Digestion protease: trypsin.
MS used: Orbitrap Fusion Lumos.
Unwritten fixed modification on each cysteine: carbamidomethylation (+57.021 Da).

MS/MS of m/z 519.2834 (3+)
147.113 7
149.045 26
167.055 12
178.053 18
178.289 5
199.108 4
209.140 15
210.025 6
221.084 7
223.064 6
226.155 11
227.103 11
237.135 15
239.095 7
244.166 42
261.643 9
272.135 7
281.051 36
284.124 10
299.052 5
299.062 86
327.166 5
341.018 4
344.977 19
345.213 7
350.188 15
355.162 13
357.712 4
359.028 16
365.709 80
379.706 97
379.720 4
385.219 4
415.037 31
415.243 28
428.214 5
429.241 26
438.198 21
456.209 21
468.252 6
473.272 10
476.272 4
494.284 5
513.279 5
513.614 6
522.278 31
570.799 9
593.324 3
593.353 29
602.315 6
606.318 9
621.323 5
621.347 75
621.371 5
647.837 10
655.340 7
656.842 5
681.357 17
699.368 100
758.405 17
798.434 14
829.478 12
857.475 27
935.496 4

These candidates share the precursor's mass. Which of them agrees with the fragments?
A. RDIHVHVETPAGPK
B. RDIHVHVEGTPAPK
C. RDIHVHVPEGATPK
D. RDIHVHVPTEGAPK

Option C: RDIHVHVPEGATPK.

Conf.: high, 99%
Peak labels:
147.11: y1
244.17: y2
345.21: y3
473.27: y5
602.32: y6
699.37: y7
350.19: y7(2+)
798.43: y8
935.50: y9
468.25: y9(2+)
272.14: b2
385.22: b3
522.28: b4
261.64: b4(2+)
621.35: b5
758.41: b6
379.71: b6(2+)
857.48: b7
429.24: b7(2+)
570.80: b10(2+)
606.32: b11(2+)
656.84: b12(2+)
226.16: y2-H2O
681.36: y7-H2O
647.84: b12-H2O(2+)
494.28: a4
593.35: a5
829.48: a7
513.28: precursor-H2O(3+)
199.11: TP internal
209.14: HV-CO internal
227.10: PE internal
237.14: HV internal
284.12: PEG internal
327.17: GATP internal
355.16: PEGA internal
456.21: PEGAT internal
513.61: precursor-H2O(3+) 13C